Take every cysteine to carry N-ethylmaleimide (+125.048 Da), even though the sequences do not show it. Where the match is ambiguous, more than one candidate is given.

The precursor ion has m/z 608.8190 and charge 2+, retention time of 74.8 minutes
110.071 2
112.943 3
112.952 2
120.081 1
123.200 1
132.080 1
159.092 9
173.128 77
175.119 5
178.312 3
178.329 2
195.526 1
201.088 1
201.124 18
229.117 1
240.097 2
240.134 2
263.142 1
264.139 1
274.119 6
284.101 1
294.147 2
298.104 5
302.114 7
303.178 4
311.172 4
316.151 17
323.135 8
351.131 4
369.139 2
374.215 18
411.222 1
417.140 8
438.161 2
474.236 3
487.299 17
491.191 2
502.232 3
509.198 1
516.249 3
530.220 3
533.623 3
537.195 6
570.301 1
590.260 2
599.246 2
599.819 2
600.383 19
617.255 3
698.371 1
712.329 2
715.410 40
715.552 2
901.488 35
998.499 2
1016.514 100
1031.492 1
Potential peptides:
* SIDWDLLAQR [99%]
PTMs: none
Molecular formula: C54H85N15O17
Mass error: -1.1 ppm
Matched intensity: 84%
Backbone bonds with an ion: 8 of 9
Precursor neutral mass: 1215.623 Da
Residues the ladder does not order: S1-I2
Marked peaks:
1016.514: y_8
173.128: a_2
715.410: y_6
901.488: y_7
600.383: y_5
374.215: y_3
201.124: b_2
487.299: y_4
316.151: b_3
159.092: imm(W)
417.140: internal DWD
302.114: internal DW
274.119: internal DW-CO
175.119: y_1
303.178: y_2
617.255: b_5
474.236: a_4
502.232: b_4
712.329: b_6-H2O
998.499: y_8-H2O
599.819: precursor-H2O++
599.246: b_5-H2O
229.117: internal ID

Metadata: Species listed for the study: Yarrowia lipolytica and Rhodotorula toruloides. Conditions of this sample: strain: IFO0880; material: cells; method: label-free data-dependent acquisition, Orbitrap Fusion Lumos. Proteins were digested with trypsin. Fragmentation by HCD.